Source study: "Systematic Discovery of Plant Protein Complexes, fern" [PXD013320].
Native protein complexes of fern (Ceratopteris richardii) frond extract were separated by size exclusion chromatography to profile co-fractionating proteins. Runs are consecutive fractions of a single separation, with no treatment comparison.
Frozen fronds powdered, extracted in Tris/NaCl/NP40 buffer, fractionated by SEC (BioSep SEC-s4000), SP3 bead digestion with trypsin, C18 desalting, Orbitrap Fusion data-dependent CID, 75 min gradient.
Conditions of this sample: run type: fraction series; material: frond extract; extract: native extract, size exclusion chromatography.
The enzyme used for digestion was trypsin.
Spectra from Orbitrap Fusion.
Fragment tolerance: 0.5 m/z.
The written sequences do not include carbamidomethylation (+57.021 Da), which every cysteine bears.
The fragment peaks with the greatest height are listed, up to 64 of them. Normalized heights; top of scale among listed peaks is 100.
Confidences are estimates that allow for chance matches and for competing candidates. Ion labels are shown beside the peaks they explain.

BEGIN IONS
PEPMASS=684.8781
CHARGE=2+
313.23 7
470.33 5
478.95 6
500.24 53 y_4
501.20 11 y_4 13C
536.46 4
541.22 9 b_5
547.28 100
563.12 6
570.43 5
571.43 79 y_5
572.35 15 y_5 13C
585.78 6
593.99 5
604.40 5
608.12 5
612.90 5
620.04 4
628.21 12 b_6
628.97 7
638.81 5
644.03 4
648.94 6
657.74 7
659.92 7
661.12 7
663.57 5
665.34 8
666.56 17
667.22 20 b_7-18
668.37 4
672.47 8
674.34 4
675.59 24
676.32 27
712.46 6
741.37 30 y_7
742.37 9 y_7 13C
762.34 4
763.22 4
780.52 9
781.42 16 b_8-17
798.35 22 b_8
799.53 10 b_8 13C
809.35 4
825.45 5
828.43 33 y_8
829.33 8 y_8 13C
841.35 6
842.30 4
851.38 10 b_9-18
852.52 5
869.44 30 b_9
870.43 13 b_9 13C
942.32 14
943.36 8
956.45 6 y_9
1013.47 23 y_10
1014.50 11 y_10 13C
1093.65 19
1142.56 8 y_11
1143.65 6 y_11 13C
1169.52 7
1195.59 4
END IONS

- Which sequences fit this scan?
  LLEGQSGIAPIDR
Chance of being right: 99%
Close rivals: none

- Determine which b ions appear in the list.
  b5, b6, b8 and b9.